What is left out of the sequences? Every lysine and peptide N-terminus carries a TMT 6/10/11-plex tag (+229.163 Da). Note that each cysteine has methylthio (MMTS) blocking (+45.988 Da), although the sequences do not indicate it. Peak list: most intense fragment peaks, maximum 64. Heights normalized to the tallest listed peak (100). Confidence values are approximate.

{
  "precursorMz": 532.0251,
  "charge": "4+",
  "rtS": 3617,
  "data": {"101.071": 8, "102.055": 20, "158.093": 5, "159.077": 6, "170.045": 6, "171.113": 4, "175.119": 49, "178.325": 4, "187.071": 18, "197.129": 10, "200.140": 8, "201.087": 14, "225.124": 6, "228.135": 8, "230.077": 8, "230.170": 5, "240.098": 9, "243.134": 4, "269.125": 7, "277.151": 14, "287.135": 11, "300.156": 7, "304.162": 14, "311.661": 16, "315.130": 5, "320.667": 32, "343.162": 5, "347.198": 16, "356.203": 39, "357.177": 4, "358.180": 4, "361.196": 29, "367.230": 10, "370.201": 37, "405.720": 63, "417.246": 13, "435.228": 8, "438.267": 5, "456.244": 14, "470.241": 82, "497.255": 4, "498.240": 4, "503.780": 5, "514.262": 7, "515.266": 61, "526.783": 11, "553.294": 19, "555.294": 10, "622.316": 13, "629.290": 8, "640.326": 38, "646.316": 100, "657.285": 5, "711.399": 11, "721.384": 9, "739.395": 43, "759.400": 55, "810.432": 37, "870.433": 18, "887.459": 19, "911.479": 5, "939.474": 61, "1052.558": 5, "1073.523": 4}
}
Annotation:
175.119,y1 +R
304.162,y2 +Q(deam)
417.246,y3 +L
646.316,y5 +DN
759.400,y6 +I
887.459,y7 +Q
1073.523,y9 +GE
367.230,b1 +H
438.267,b2 +A
553.294,b3 +D
277.151,b3²⁺
640.326,b4 +S
320.667,b4²⁺
739.395,b5 +V
370.201,b5²⁺
810.432,b6 +A
405.720,b6²⁺
939.474,b7 +E
470.241,b7²⁺
1052.558,b8 +L
526.783,b8²⁺
555.294,b9²⁺ +G
158.093,y1-NH3
287.135,y2-NH3
514.262,y4-NH3
629.290,y5-NH3
870.433,y7-NH3
435.228,y7-H2O²⁺
622.316,b4-H2O
311.661,b4-H2O²⁺
721.384,b5-H2O
361.196,b5-H2O²⁺
711.399,a5
911.479,a7
159.077,internal AD-CO
171.113,internal VA
187.071,internal AD
200.140,internal NL-CO
201.087,internal AE
225.124,internal EL-H2O
228.135,internal NL
230.077,internal DN
243.134,internal EL
300.156,internal VAE
315.130,internal GEQ
343.162,internal IDN
357.177,internal QID
456.244,internal IDNL
101.071,Imm-Q
102.055,Imm-E
230.170,tag ion
Candidate sequences:
* HADSVAELGEQIDNLQ(deam)R (confidence 99%)
Formula: C86[13C]4H146N25[15N]O33
Precursor error: +3.0 ppm
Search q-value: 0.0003
Neutral mass: 2124.071 Da

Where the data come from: This sample is of Mus musculus origin. The sample: strain: C57BL/6J; material: quadriceps muscle; extract: TiO2 phosphopeptide enrichment (acetyl-lysine flow-through); sex: male; mixed groups: young, aged, aged + Corylin, pooled reference. Digestion: trypsin. Data acquired on Orbitrap Fusion Lumos.